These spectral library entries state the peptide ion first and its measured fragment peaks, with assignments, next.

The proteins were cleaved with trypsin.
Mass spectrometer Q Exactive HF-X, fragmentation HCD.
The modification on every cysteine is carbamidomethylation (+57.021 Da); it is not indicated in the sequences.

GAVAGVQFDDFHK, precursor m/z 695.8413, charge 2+
101.071|0.274[a2] 102.055|0.102 104.053|0.338 110.071|0.273[immonium H] 114.055|0.066
119.081|0.120 120.080|0.375[immonium F] 129.065|0.081[b2] 129.102|0.404[y1-H2O] 130.086|0.154[y1-NH3]
133.042|0.085 136.076|0.508 143.117|0.084 146.063|0.109 147.112|0.227[y1]
155.081|0.083 157.097|0.091 158.091|0.073 159.091|0.078 171.112|0.092
173.128|0.221 175.120|0.333 183.112|0.151 185.091|0.106 185.164|0.069
191.084|0.223 197.092|0.102 199.070|0.073 200.103|0.067 201.123|0.196
202.122|0.070 212.103|0.214 213.160|0.068 214.118|0.130 215.102|0.092
217.080|0.130 219.079|0.149 228.134|0.491[b3] 230.113|0.360 235.118|0.132
237.122|0.092 240.134|0.071 242.111|0.074 246.180|0.081 249.159|0.084
251.149|0.198 257.123|0.097 258.143|0.086 284.167|0.074[y2] 288.100|0.105
297.155|0.080 299.209|0.065 305.007|0.110 311.171|0.083 318.144|0.073
319.144|0.080 322.143|0.073 325.151|0.189 338.181|0.156[b5-H2O] 343.160|0.133
346.122|0.067 347.225|0.092 348.204|0.076 350.145|0.152 356.193|0.132[b5]
417.220|0.074 418.215|0.080 431.235|0.112[y3] 435.236|0.079 463.228|0.116
469.222|0.090 484.286|0.245 514.272|0.479 539.231|0.065 581.339|1.000
584.278|0.066 600.265|0.200 642.318|0.085 643.326|0.115 678.348|0.164
686.814|0.084 729.304|0.517 743.360|0.069 744.375|0.121 808.362|0.130[y6]
828.374|0.323[b9-NH3] 844.419|0.236 845.426|0.265[b9] 919.399|0.078[y7-NH3] 936.406|0.119[y7]
944.501|0.113 957.412|0.320 1045.539|0.174 1046.535|0.256 1086.469|0.149
1092.504|0.187[y9] 1163.532|0.175[y10] 1173.481|0.343 1260.520|0.278 1263.584|0.090
Conf.: very high

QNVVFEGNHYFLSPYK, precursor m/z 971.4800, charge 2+
136.076|0.273[immonium Y] 138.055|0.169 142.125|0.102 147.113|0.399[y1] 175.120|0.251
183.147|0.130 198.088|0.231 199.183|0.111 213.161|0.113 225.098|0.277[b2-H2O]
226.081|0.169[b2-NH3] 228.134|0.123 233.129|0.290 243.109|0.871[b2] 243.920|0.111
297.156|0.287 304.997|0.209 310.176|0.148[y2] 324.166|0.243[b3-H2O] 325.150|0.620[b3-NH3]
342.177|1.000[b3] 396.226|0.205 407.229|0.864[y3] 423.233|0.171[b4-H2O] 424.221|0.294[b4-NH3]
441.245|0.212[b4] 494.258|0.553[y4] 571.289|0.111[b5-NH3] 751.359|0.232[y12++] 754.410|0.319[y6]
798.404|0.166 895.378|0.223 917.474|0.203[y7] 953.476|0.126 954.456|0.265
962.477|0.631[precursor-H2O++] 962.960|0.553[precursor-NH3++] 1008.444|0.316[b9-NH3] 1054.533|0.164[y8] 1095.497|0.174
1102.525|0.142 1168.553|0.218 1225.598|0.534[y10] 1354.635|0.452[y11] 1431.671|0.133[b12-NH3]
1501.711|0.973[y12] 1502.693|0.479 1518.671|0.127 1600.758|0.555[y13] 1699.823|0.158
Conf.: very high